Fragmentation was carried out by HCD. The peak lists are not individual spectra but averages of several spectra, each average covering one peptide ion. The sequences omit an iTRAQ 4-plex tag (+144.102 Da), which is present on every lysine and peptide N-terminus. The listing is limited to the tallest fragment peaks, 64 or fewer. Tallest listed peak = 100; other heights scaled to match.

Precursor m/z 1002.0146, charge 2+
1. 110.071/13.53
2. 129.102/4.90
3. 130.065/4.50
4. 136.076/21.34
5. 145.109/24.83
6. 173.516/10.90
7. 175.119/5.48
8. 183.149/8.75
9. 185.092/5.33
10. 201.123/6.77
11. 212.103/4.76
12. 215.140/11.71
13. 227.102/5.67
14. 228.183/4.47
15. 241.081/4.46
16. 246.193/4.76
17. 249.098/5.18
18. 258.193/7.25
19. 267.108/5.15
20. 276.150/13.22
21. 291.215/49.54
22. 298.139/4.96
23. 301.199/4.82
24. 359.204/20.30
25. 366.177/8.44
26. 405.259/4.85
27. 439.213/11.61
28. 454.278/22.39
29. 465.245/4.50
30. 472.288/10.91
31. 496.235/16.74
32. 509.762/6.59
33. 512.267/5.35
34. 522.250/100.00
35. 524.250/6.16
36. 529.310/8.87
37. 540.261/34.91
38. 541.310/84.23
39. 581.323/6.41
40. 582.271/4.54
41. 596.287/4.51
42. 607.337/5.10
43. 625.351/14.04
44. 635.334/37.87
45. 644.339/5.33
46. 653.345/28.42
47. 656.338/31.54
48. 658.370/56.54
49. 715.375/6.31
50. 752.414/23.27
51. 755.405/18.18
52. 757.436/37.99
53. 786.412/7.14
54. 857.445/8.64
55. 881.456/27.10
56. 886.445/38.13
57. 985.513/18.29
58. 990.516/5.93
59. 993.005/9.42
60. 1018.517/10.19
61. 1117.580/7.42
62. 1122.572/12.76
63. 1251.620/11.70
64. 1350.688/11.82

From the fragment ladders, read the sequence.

The precursor ion at m/z 1002.0146 carries charge 2+, so its neutral mass is 2002.015 Da.

Beginning at water plus a proton (19.018), read the y ions from the C-terminus:
y1 291.215: +272.197 = K(+144.10)
y2 454.278: +163.063 = Y
y3 541.310: +87.032 = S
y4 656.338: +115.028 = D
y5 755.405: +99.067 = V
y6 886.445: +131.040 = M
y7 985.513: +99.068 = V
y8 1122.572: +137.059 = H
y9 1251.620: +129.048 = E
y10 1350.688: +99.068 = V
From the final y ion to the whole peptide (MH+): 652.33 = a gap of unknown composition

The b ions, taken from the N-terminus, build up from a proton (1.007):
b1 276.150: +275.143 = M with the terminal +144.10
b2 439.213: +163.063 = Y
b3 540.261: +101.048 = T
b4 653.345: +113.084 = L/I
b5 752.414: +99.069 = V
b6 881.456: +129.042 = E
b7 1018.517: +137.061 = H
b8 1117.580: +99.063 = V

Assigned peptide MYTIVEHVMVDSYK, theoretical mass 2002.015 Da. The steps do not tell L from I, so the letters chosen there are not shown by the ladders.

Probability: 99%
Peak labels:
- 522.25: b3-H2O
- 541.31: y3
- 291.22: y1
- 886.45: y6
- 635.33: b4-H2O
- 540.26: b3
- 656.34: y4
- 653.35: b4
- 881.46: b6
- 145.11: cleaved tag
- 752.41: b5
- 454.28: y2
- 136.08: imm. Y
- 985.51: y7
- 755.41: y5
- 625.35: a4
- 110.07: imm. H
- 276.15: b1
- 1122.57: y8
- 1350.69: y10
- 215.14: internal TI
- 1251.62: y9
- 439.21: b2
- 1018.52: b7
- 993.01: parent-H2O++
- 366.18: internal VEH
- 1117.58: b8
- 509.76: b7++
- 990.52: a7
- 512.27: a3
- 249.10: internal EH-H2O
- 267.11: internal EH
- 465.25: internal VEHV